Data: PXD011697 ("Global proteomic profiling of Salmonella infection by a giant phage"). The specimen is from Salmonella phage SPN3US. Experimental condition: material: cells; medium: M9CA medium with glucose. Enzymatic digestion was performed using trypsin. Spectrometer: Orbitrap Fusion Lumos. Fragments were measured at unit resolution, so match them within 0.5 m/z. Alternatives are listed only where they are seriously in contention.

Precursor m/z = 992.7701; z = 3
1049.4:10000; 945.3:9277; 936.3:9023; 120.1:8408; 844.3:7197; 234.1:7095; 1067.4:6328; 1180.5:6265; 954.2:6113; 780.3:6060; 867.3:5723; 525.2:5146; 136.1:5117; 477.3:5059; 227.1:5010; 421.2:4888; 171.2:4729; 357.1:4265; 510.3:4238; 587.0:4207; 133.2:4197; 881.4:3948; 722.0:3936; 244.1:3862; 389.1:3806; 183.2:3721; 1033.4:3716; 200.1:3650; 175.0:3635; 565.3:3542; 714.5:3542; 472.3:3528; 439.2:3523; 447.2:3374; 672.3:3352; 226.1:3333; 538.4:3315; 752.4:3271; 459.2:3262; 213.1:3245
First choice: EGDHVDVDSILC(+57.02)TFTDNLTGDM(+15.99)SGFSK 99%
Formula: C124H190N32O49S2 | Precursor mass error: +2.8 ppm | Intensity explained: 46% | Bond coverage: 11 of 26 | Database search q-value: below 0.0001 | Observed mass: 2975.288 Da
Ions assigned:
* 1049.4 = b10-H2O
* 945.3 = y9
* 936.3 = b9-H2O
* 120.1 = imm F
* 844.3 = y8
* 234.1 = y2
* 1067.4 = b10
* 1180.5 = b11
* 954.2 = b9
* 867.3 = b8
* 525.2 = y5
* 439.2 = b4
* 672.3 = y6
* 752.4 = b7